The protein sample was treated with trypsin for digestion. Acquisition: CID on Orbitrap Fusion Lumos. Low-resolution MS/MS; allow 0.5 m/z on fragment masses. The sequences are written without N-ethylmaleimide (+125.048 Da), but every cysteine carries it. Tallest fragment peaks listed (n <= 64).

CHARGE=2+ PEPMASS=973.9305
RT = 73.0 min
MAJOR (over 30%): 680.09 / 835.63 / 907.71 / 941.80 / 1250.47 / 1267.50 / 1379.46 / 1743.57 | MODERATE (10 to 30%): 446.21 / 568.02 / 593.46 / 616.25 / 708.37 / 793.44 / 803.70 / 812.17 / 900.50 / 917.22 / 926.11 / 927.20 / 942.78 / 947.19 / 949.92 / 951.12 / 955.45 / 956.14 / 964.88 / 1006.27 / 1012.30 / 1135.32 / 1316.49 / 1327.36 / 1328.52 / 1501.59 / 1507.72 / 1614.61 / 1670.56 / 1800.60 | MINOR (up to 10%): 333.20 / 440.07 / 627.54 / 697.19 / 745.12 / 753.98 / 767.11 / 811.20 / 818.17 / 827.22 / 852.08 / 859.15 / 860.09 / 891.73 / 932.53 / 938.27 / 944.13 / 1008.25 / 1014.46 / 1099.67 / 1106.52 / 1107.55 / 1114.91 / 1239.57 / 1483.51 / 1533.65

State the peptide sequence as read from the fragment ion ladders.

The uncharged mass of the precursor at m/z 973.9305 (2+) is 1945.846 Da.

y series read C-terminus first; origin at water plus a proton (19.018):
y ion 333.20: +314.18 = possibly K/Q + W
y ion 446.21: +113.01 = L/I
y ion 593.46: +147.25 = tentatively F, or M(+15.99)
y ion 680.09: +86.63 = S
y ion 793.44: +113.35 = L/I
y ion 907.71: +114.27 = N
y ion 1135.32: +227.61 = C(+125.05)
y ion 1250.47: +115.15 = D
y ion 1379.46: +128.99 = E
y ion 1507.72: +128.26 = K/Q
y ion 1670.56: +162.84 = Y
From the final y ion to the full peptide (MH+): 276.29 = possibly E + F, or E + M(+15.99), or L/I + Y

The b ladder begins at 1.007 (a proton) and is read from the N-terminus:
b ion 440.07: +439.06 = a stretch of undetermined residues
b ion 697.19: +257.12 = possibly A + W, or E + K/Q, or R + T
b ion 812.17: +114.98 = D
b ion 1267.50: +455.33 = a stretch of undetermined residues
b ion 1501.59: +234.09 = possibly A + Y, or F + S, or H + P, or M(+15.99) + S
b ion 1614.61: +113.02 = L/I
b ion 1743.57: +128.96 = E
b ion 1800.60: +57.03 = G
Between the last b ion and the whole peptide (MH+ - H2O): 128.24 = K/Q

Together the steps give <276.29>Y(K/Q)EDCNLS<147.25>LEG(K/Q), with each open stretch written as its mass. Mass does not tell L from I, so L stands for either.

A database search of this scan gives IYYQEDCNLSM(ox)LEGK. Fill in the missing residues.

276.29: IY, 276.147 by calculation
147.25: M(ox), 147.035 by calculation
The whole peptide comes to 1945.844 Da, against 1945.846 measured.

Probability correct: 99%
Ion assignments: 333.20 y3 | 440.07 b3 | 446.21 y4 | 568.02 b4 or y9^2 | 593.46 y5 | 680.09 y6 | 697.19 b5 | 793.44 y7 | 812.17 b6 | 835.63 y13^2 | 907.71 y8 | 964.88 precursor-H2O^2 | 1135.32 y9 | 1250.47 y10 | 1267.50 b9 | 1379.46 y11 | 1483.51 b11-H2O | 1501.59 b11 | 1507.72 y12 | 1614.61 b12 | 1670.56 y13 | 1743.57 b13 | 1800.60 b14